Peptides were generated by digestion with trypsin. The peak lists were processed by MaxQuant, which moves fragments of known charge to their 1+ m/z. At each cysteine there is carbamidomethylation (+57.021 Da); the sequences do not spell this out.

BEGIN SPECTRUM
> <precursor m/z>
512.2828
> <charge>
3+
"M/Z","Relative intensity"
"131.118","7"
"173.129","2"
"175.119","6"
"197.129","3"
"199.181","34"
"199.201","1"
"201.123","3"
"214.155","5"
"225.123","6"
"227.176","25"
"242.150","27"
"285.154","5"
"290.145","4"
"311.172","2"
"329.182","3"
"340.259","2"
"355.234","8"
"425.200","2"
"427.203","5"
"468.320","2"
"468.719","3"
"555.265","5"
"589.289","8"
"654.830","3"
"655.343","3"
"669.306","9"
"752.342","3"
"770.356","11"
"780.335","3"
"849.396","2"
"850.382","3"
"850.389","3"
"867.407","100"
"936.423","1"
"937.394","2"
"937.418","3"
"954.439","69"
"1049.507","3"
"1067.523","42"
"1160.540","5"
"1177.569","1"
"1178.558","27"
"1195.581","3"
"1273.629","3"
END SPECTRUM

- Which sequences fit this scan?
  1. ILLQLSPTNQHDR - 0.99

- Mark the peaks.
  175.119 [y1] | 290.145 [y2] | 427.203 [y3] | 555.265 [y4] | 669.306 [y5] | 770.356 [y6] | 867.407 [y7] | 954.439 [y8] | 1067.523 [y9] | 1195.581 [y10] | 654.830 [y11++] | 227.176 [b2] | 340.259 [b3] | 468.320 [b4] | 752.342 [y6-H2O] | 849.396 [y7-H2O] | 850.382 [y7-NH3] | 425.200 [y7-H2O++] | 936.423 [y8-H2O] | 937.418 [y8-NH3] | 468.719 [y8-H2O++] | 1049.507 [y9-H2O] | 1177.569 [y10-H2O] | 1178.558 [y10-NH3] | 589.289 [y10-H2O++] | 199.181 [a2] | 173.129 [internal-LS-CO] | 201.123 [internal-LS] | 214.155 [internal-LQ-CO] | 242.150 [internal-LQ] | 311.172 [internal-QLS-H2O] | 329.182 [internal-QLS] | 355.234 [internal-LLQ]

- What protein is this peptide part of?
  DENN domain-containing protein Crag isoform X1 (LOC118274167, A0A9R0DBY9, Spodoptera frugiperda), residues 355 to 367 (shared; other genes: 2).

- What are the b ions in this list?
  b2, b3 and b4.